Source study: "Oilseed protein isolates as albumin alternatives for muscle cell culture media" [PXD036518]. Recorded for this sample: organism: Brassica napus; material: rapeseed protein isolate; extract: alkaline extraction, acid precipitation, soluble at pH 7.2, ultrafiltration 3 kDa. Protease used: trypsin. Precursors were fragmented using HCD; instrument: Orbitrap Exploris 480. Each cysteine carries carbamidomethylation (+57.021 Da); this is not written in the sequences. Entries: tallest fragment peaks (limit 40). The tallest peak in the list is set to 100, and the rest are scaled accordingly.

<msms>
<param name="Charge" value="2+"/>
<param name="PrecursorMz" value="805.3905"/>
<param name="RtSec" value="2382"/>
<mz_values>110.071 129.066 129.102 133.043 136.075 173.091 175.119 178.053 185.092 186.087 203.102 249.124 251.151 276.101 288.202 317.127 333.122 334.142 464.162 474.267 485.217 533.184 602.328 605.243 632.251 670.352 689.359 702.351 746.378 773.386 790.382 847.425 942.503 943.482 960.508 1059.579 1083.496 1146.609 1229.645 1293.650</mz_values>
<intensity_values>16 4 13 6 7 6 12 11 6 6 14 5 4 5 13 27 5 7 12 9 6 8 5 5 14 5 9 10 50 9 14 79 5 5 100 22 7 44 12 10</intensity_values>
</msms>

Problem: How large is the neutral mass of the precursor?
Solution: 1608.766 Da, found by subtracting 1.00728 from the m/z and multiplying the difference by 2.

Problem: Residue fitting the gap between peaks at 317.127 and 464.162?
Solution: The distance between the peaks is 147.035, which fits the residue mass of methionine (M) with oxidation, 147.035.

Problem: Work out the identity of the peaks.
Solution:
y1 175.119
internal GQ 186.087
internal QM[+15.9949] 276.101
y2 288.202
b3 317.127
internal GQM[+15.9949] 333.122
internal M[+15.9949]SV 334.142
b4 464.162
y4 474.267
b5-H2O 533.184
y5 602.328
b6-H2O 632.251
y6 689.359
y13-H2O^2 702.351
y7 746.378
parent-CH4SO^2 773.386
y8 847.425
y9-H2O 942.503
y9-NH3 943.482
y9 960.508
y10 1059.579
y11 1146.609
y12-CH4SO 1229.645
y12 1293.650

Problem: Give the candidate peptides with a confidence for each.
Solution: MGQM[+15.9949]SVLTGSQGEIR (98%)

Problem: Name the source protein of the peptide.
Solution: Peroxidase (BnaAnng12900D, A0A078IWR4, Brassica napus), residues 321 to 335; the same sequence is also encoded elsewhere (other genes: 4).

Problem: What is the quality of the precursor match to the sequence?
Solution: The theoretical m/z is 805.3873, which gives an error of +4.0 ppm.

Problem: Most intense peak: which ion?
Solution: What appears at m/z 960.508 is y9, namely the last 9 residues (LTGSQGEIR), charge 1+.

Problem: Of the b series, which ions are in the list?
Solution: b3 and b4.